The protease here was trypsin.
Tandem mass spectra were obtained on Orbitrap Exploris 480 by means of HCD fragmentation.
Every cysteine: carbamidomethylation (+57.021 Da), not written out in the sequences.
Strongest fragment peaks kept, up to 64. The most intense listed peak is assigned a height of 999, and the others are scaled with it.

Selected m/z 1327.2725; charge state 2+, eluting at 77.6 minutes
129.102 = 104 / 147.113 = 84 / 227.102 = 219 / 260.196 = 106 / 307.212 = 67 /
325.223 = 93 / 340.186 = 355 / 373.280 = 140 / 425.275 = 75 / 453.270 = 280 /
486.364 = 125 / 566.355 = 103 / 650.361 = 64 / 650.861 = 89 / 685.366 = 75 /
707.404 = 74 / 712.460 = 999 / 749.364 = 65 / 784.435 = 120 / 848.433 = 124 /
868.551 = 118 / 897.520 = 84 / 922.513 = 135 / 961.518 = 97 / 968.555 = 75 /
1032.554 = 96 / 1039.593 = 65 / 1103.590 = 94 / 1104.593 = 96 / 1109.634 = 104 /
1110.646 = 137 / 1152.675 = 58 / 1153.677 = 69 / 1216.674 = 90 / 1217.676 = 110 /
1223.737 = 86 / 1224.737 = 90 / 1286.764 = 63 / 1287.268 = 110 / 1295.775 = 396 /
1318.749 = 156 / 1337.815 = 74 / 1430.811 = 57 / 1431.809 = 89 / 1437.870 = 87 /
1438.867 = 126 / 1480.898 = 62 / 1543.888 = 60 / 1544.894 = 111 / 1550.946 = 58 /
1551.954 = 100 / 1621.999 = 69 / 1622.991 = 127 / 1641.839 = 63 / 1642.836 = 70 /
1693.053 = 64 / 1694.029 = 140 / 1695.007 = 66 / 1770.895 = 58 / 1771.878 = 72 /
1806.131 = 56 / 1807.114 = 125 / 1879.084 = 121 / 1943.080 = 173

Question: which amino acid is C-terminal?
K, lysine.

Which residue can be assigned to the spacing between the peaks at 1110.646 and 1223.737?
A gap of 113.091 fits leucine or isoleucine (L/I), residue mass 113.084.

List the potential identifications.
KPVM[+15.9949]NYVLAALTLLNQGVPEIIIK (0.99)

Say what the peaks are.
y6+ at 712.460, internal PEI at 340.186, internal PEII at 453.270, internal PE at 227.102, precursor-NH3++ at 1318.749, y3+ at 373.280, y10+ at 1110.646, y15+ isotope at 1622.991, y13+ isotope at 1438.867, y4+ at 486.364, b7+ at 848.433, b7-CH4SO+ at 784.435, y8+ at 868.551, b14+ isotope at 1544.894, b11+ isotope at 1217.676, y2+ at 260.196, y1-H2O+ at 129.102, internal PEIII at 566.355, y14+ isotope at 1551.954, b8+ at 961.518, b10+ isotope at 1104.593, b9+ at 1032.554, b10+ at 1103.590, b3+ at 325.223, b11+ at 1216.674, y11+ isotope at 1224.737, b12-H2O++ isotope at 650.861, b13+ isotope at 1431.809, y13+ at 1437.870, y11+ at 1223.737, y1+ at 147.113, b8-CH4SO+ at 897.520, b9-CH4SO+ at 968.555, b6-CH4SO+ at 685.366, y15+ at 1621.999, b11-CH4SO+ isotope at 1153.677, b3-H2O+ at 307.212, b10-CH4SO+ at 1039.593, b6+ at 749.364, b12-H2O++ at 650.361, b14+ at 1543.888, y14+ at 1550.946, b11-CH4SO+ at 1152.675, b13+ at 1430.811

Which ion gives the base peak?
The peak at m/z 712.460 belongs to y6+, i.e. the last 6 residues (PEIIIK), charge 1+.

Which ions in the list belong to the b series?
b3, b6, b7, b8, b9, b10, b11, b13 and b14.

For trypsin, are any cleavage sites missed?
No missed cleavages.

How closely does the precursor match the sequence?
The theoretical m/z is 1327.2717, which gives an error of +0.6 ppm.